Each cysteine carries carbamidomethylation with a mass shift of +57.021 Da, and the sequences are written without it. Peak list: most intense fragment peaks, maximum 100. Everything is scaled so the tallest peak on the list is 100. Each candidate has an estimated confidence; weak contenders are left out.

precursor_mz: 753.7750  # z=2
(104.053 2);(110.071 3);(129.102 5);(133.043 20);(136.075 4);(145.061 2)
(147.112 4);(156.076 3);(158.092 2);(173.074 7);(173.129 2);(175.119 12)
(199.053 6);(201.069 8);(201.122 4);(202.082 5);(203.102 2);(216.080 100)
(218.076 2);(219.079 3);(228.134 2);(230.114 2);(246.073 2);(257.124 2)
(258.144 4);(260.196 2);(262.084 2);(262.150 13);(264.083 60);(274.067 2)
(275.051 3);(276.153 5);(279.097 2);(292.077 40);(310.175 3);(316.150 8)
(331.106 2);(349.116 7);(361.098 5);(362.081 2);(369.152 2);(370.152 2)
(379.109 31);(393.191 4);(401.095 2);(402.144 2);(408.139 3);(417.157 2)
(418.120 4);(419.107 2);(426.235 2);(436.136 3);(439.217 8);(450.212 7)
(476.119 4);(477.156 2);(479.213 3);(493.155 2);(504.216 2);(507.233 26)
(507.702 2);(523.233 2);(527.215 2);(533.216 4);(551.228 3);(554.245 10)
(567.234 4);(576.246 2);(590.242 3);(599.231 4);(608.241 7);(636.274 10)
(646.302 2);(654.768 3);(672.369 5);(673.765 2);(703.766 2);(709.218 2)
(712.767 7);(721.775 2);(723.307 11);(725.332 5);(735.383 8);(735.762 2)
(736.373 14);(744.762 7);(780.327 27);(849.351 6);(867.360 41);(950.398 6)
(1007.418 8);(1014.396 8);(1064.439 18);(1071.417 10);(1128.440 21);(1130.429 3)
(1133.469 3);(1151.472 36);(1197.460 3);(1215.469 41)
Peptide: CMSGGM[+15.9949]SGSEGGMSR - 99%
Chemical formula: C53H91N19O24S4
Precursor error: -0.8 ppm
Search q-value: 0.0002
Measured neutral mass: 1505.535 Da
Order taken from the database: none
Assignments:
104.053  immonium M
133.043  a1
145.061  internal SG
158.092  y1-NH3
175.119  y1
201.069  internal MS-H2O
202.082  internal SGG
219.079  internal MS
262.084  internal GGM[+15.9949]
262.150  y2
264.083  a2
274.067  b2-H2O
292.077  b2
349.116  internal SGGM[+15.9949]
361.098  b3-H2O
379.109  b3
393.191  y3
418.120  b4-H2O
450.212  y4
493.155  b5
507.233  y5
507.702  y10(2+)
599.231  y13-H2O(2+)
608.241  y13(2+)
636.274  y6
673.765  y14(2+)
721.775  precursor-CH4SO(2+)
723.307  y7
744.762  precursor-H2O(2+)
780.327  y8
849.351  y9-H2O
867.360  y9
950.398  y10-CH4SO
1007.418  y11-CH4SO
1014.396  y10
1064.439  y12-CH4SO
1071.417  y11
1128.440  y12
1151.472  y13-CH4SO
1197.460  y13-H2O
1215.469  y13

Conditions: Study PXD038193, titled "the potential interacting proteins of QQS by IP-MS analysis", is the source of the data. The sample was prepared from Arabidopsis thaliana. The study looks for proteins that interact with QQS in Arabidopsis anthers at flower stages 12-15. Anthers from plants overexpressing tagged QQS (35S:QQS-Flag or 35S:QQS-GFP) and from wild type were immunoprecipitated with anti-FLAG or anti-GFP and analysed by MS. Wild type serves as the background control for each tag. Conditions of this sample: material: anthers; time: flower stage 12-15; genotype: QQS overexpression (35S:QQS-GFP); extract: anti-GFP immunoprecipitation. Enzyme: trypsin. The fragmentation method was HCD, and the measurements were made on LTQ.